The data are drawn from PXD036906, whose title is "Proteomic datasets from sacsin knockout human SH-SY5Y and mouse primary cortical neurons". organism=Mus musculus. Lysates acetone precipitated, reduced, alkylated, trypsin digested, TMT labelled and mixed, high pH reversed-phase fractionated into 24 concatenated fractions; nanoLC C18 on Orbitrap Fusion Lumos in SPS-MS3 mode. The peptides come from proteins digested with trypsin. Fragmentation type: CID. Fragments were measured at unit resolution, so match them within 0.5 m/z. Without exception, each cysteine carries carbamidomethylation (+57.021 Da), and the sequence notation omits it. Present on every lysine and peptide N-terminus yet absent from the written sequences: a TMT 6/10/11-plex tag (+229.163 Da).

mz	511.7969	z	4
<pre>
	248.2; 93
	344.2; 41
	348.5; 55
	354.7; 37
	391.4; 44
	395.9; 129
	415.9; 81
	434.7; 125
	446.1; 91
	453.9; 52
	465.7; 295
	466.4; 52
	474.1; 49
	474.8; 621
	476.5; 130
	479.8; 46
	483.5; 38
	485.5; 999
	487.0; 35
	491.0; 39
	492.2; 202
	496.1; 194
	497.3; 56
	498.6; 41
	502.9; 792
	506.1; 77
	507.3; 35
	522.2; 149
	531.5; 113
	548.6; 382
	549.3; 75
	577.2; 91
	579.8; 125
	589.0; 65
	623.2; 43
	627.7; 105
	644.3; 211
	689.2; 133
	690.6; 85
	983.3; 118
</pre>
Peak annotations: 395.9: y3++ +GKK, 474.8: y5++ +GT, 531.5: y6++ +I, 354.7: y6+++, 589.0: y7++ +D, 502.9: y10+++ +ENS, 344.2: b1 +N, 434.7: b6++, 983.3: b7 +D, 492.2: b7++, 548.6: b8++ +I, 577.2: b9++ +G, 627.7: b10++ +T, 483.5: b7-H2O++
Peptide candidates:
1. NPPENSDIGTGKK (prob. 99%)
Molecular formula: C80[13C]12H153N20[15N]3O28
Matched intensity: 47%
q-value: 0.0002
From protein: Eukaryotic translation initiation factor 5 (Eif5, P59325)
Organism: Mus musculus
Neutral mass: 2043.158 Da
Stretches of unproven order: E4-S6, G11-K13